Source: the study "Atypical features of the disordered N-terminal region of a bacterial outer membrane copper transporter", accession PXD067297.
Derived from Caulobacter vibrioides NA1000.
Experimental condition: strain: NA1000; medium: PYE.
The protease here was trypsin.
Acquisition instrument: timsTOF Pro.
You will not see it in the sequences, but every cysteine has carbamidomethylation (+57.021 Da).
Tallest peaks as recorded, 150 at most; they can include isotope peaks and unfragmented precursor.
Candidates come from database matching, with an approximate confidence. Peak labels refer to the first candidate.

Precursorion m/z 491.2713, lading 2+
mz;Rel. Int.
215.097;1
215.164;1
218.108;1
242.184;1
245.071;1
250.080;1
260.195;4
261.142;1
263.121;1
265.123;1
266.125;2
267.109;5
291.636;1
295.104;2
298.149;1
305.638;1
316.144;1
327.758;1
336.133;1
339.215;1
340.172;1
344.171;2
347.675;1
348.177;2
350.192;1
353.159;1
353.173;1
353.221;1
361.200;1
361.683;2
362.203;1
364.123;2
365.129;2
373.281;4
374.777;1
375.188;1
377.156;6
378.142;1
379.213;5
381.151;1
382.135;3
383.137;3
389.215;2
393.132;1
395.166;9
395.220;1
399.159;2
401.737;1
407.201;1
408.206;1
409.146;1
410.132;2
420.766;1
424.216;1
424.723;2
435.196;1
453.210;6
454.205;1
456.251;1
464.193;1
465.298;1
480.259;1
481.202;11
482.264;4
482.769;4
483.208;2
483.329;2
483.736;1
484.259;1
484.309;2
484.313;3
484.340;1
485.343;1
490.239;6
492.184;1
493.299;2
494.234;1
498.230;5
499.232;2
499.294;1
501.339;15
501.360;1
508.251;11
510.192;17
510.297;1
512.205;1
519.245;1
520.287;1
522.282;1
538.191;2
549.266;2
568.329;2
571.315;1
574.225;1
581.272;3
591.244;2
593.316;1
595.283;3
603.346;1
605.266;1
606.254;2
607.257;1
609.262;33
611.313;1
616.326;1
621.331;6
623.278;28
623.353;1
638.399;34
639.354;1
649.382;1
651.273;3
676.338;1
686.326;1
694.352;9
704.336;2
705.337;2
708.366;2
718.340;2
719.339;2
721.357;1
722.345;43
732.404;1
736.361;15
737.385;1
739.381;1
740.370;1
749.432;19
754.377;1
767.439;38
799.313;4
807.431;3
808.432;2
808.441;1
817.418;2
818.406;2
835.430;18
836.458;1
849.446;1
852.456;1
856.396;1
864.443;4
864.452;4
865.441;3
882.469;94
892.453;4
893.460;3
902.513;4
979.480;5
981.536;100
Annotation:
260.195: y2
373.281: y3
501.339: y4
638.399: y5
767.439: y6
882.469: y7
481.202: b4
609.262: b5
722.345: b6
835.430: b7
242.184: y2-H2O
483.329: y4-H2O
484.313: y4-NH3
749.432: y6-H2O
864.452: y7-H2O
704.336: b6-H2O
353.159: b6-NH3++
817.418: b7-H2O
818.406: b7-NH3
453.210: a4
694.352: a6
807.431: a7
482.264: precursor-H2O++
981.536: precursor
266.125: HQ internal
267.109: EH internal
364.123: DEH-H2O internal
377.156: EHQ-H2O internal
382.135: DEH internal
395.166: EHQ internal
508.251: EHQL internal
510.192: DEHQ internal
482.769: precursor-H2O++ M+1
705.337: b6-H2O M+1
808.432: a7 M+1
808.441: a7 M+1
First choice: VDEHQLIK (99%)
Mods: none
Calculated mass: 980.5291 Da
Error: -1.1 ppm
Bonds covered: 7 of 7
Species: Caulobacter vibrioides